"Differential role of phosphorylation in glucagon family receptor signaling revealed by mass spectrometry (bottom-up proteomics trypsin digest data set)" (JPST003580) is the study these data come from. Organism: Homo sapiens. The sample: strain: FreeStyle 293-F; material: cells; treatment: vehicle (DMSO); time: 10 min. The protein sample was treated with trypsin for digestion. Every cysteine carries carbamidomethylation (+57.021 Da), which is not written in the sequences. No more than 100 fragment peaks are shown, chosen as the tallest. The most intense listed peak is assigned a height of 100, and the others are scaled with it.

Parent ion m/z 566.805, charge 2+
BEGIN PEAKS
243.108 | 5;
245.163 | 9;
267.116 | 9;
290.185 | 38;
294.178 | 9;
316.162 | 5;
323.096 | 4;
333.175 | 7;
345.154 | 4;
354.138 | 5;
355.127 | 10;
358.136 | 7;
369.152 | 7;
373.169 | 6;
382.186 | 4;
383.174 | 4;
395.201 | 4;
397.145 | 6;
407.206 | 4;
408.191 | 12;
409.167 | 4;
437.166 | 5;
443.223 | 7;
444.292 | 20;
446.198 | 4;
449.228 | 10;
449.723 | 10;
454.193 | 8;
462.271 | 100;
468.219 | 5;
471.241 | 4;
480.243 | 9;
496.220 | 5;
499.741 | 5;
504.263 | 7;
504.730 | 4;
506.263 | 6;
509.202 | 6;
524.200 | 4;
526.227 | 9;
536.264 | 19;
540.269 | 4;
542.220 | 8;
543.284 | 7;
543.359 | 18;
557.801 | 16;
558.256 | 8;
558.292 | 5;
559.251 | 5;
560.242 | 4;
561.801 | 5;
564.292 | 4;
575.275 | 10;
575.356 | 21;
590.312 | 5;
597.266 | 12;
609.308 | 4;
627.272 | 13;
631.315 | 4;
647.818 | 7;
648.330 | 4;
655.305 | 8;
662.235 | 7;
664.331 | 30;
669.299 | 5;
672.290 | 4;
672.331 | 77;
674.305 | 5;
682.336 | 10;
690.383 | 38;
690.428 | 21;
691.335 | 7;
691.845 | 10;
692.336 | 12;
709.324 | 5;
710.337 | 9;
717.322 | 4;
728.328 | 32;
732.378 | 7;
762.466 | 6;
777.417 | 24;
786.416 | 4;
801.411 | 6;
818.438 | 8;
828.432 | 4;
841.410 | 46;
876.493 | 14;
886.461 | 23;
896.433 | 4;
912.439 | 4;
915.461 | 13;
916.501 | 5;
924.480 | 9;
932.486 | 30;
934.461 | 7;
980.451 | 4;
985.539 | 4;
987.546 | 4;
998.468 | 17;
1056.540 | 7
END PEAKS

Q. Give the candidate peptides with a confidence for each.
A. SLNQDIPAFK [99%]

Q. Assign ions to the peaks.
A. 294.178 y2 | 358.136 internal-NQD | 443.223 b4 | 462.271 y4 | 557.801 p-H2O++ | 558.256 b5 | 558.292 p-NH3++ | 575.356 y5 | 690.383 y6 | 801.411 y7-NH3 | 818.438 y7 | 915.461 y8-NH3 | 932.486 y8